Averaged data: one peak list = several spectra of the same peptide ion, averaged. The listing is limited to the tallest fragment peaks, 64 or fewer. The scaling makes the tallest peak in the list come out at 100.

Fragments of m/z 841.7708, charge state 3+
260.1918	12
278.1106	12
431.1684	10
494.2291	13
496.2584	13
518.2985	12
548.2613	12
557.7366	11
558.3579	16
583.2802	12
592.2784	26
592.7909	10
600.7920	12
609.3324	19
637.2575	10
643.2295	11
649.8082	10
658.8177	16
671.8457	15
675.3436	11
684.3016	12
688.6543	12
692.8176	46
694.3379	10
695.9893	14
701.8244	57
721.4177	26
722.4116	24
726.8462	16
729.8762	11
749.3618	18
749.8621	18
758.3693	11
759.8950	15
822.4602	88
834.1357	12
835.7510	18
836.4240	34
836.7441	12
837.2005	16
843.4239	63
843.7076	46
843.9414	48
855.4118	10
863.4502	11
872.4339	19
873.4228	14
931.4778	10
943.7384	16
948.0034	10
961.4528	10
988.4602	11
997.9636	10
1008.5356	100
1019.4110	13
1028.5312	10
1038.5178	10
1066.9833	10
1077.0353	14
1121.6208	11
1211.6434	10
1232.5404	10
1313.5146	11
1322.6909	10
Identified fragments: [(260.1918, "y2"), (496.2584, "y8-NH3++"), (558.3579, "y5"), (721.4177, "y6"), (722.4116, "y6 iso1"), (759.8950, "y13-H2O++"), (822.4602, "y7"), (835.7510, "precursor-H2O+++"), (855.4118, "b9-NH3"), (872.4339, "b9"), (873.4228, "b9 iso1"), (931.4778, "y16-H2O++"), (1008.5356, "y8"), (1121.6208, "y9"), (1322.6909, "y11")]
Shortlist:
- LTGLSN(deam)GDIDLTNSLWTYQIGLK (confidence 90%)
Modified residues: deamidation on N6

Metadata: This one is from Zea mays. For these spectra the fragmentation method was CID.